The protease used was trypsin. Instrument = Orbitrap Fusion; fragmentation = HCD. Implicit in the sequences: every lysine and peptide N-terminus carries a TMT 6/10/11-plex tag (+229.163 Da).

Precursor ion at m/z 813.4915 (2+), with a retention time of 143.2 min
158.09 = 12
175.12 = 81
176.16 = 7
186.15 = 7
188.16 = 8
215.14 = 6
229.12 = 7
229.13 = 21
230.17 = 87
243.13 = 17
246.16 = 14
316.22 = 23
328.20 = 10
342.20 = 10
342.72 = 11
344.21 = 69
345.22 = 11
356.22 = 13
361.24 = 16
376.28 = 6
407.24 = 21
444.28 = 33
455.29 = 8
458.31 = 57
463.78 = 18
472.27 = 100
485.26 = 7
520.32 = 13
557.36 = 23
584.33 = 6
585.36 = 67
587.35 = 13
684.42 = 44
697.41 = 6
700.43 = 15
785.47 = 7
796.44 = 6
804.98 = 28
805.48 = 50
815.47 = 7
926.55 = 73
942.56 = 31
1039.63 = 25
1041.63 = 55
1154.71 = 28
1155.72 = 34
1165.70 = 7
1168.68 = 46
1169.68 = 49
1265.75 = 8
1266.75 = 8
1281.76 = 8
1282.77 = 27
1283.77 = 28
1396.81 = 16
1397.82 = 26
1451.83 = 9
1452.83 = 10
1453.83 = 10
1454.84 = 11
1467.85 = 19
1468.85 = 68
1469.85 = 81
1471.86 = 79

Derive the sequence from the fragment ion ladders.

Precursor m/z = 813.4915, charge = 2+, neutral mass = 1624.968 Da.

Reading from the C-terminal end, the y series starts at water plus a proton (19.018):
y1 175.12: +156.10 = R
y2 246.16: +71.04 = A
y3 345.22: +99.06 = V
y4 458.31: +113.09 = L/I
y5 587.35: +129.04 = E
y6 700.43: +113.08 = L/I
y8 942.56: +242.13 = a gap consistent with E + L/I
y9 1041.63: +99.07 = V
y10 1154.71: +113.08 = L/I
y11 1282.77: +128.06 = Q
From the final y ion to the full peptide (MH+): 343.21 = N with the terminal +229.16

The b ladder begins at 1.007 (a proton) and is read from the N-terminus:
b1 344.21: +343.20 = N with the terminal +229.16
b2 472.27: +128.06 = Q
b3 585.36: +113.09 = L/I
b4 684.42: +99.06 = V
b6 926.55: +242.13 = a gap consistent with E + L/I
b7 1039.63: +113.08 = L/I
b8 1168.68: +129.05 = E
b9 1281.76: +113.08 = L/I
Beyond the last b ion, up to the whole peptide (MH+, less water): 326.21 = a gap of unknown composition

These singly charged ions give only part of the sequence: NQLV[242.13]LELVAR. Each L may be isoleucine.

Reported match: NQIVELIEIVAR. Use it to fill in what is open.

Gap 242.13 -> EL (242.127)
The whole peptide comes to 1624.971 Da, against 1624.968 measured.

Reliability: almost certain
Peaks accounted for: y1 = 175.12 | y2 = 246.16 | y3 = 345.22 | y4 = 458.31 | y5 = 587.35 | y6 = 700.43 | y8 = 942.56 | y9 = 1041.63 | y10 = 1154.71 | y11 = 1282.77 | b1 = 344.21 | b2 = 472.27 | b3 = 585.36 | b4 = 684.42 | b6 = 926.55 | b7 = 1039.63 | b8 = 1168.68 | b9 = 1281.76 | y1-NH3 = 158.09 | y2-NH3 = 229.13 | y3-NH3 = 328.20 | y11-NH3 = 1265.75 | b5-NH3 = 796.44 | a1 = 316.22 | a2 = 444.28 | a3 = 557.36 | precursor-NH3 2+ = 804.98 | EL-CO internal = 215.14 | VE internal = 229.12 | EL internal = 243.13 | IVE internal = 342.20 | ELI internal = 356.22 | IVEL internal = 455.29 | ELIE internal = 485.26 | cleaved tag = 230.17 | precursor-NH3 2+ M+1 = 805.48 | y10 M+1 = 1155.72 | b8 M+1 = 1169.68 | y11-NH3 M+1 = 1266.75 | y11 M+1 = 1283.77